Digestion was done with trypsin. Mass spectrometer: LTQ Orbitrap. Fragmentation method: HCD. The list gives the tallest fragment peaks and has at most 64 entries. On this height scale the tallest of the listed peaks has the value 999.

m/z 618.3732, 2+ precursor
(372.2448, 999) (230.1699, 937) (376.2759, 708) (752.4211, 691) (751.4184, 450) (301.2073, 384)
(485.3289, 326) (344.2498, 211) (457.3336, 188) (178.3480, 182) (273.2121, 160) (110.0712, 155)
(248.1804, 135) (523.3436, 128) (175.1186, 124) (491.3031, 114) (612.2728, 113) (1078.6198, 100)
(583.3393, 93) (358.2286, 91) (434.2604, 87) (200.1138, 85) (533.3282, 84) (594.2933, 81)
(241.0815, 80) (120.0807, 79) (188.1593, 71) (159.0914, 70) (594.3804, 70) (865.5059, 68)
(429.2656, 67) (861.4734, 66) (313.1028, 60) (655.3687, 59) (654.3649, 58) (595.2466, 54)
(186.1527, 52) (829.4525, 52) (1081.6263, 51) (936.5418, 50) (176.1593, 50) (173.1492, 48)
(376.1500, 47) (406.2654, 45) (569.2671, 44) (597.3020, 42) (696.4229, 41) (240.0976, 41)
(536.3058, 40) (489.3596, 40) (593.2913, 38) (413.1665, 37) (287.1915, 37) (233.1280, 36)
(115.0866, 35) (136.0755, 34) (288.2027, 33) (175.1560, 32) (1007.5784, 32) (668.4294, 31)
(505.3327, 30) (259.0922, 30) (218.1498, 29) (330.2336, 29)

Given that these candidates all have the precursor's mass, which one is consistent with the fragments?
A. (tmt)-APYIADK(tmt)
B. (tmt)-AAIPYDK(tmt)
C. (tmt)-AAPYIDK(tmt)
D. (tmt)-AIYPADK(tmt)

Option B, (tmt)-AAIPYDK(tmt). In terms of matched b and y ions, the counts are 3 for A, 7 for B, 4 for C and 3 for D.

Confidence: confident, 98%
Identified fragments:
376.2759,y1+
491.3031,y2+
654.3649,y3+
751.4184,y4+
301.2073,b1+
372.2448,b2+
485.3289,b3+
273.2121,a1+
344.2498,a2+
457.3336,a3+
376.1500,internal-PYD
136.0755,imm. Y
230.1699,tag ion